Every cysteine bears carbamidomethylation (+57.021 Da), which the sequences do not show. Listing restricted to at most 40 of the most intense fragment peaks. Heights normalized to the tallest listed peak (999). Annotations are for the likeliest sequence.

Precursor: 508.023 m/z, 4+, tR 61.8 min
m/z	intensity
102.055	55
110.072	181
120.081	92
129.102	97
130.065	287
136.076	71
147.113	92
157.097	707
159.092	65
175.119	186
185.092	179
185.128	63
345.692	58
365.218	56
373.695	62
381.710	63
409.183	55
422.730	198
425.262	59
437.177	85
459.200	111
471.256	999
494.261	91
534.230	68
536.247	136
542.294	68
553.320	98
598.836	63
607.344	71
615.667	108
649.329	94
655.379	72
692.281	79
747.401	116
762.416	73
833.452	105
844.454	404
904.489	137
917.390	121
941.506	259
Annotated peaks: 175.12 = y1, 425.26 = y3, 553.32 = y4, 345.69 = y5++, 747.40 = y6, 844.45 = y7, 422.73 = y7++, 941.51 = y8, 471.26 = y8++, 542.29 = y10++, 598.84 = y11++, 655.38 = y12++, 615.67 = y17+++, 185.09 = b2, 157.10 = a2, 185.13 = internal-LA, 437.18 = internal-PDSH, 534.23 = internal-PPDSH, 536.25 = internal-PDSHV, 649.33 = internal-PDSHVL, 110.07 = immonium H
Putative peptide: SPPDSHVLLAAPPGHQLHR
Estimated probability: 99%
Chemical formula: C90H141N29O25 | Theoretical neutral mass: 2028.0653 Da | Share of listed intensity explained: 70% | Bonds covered: 11 of 18 | Species: Homo sapiens | Order taken from the database: S1-P2, P3-V7, L17-H18

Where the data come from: Organism of origin: Homo sapiens. Experimental condition: extract: depleted plasma, basic reversed-phase peptide fraction; fraction: 1. The technique used to fragment the peptides was HCD.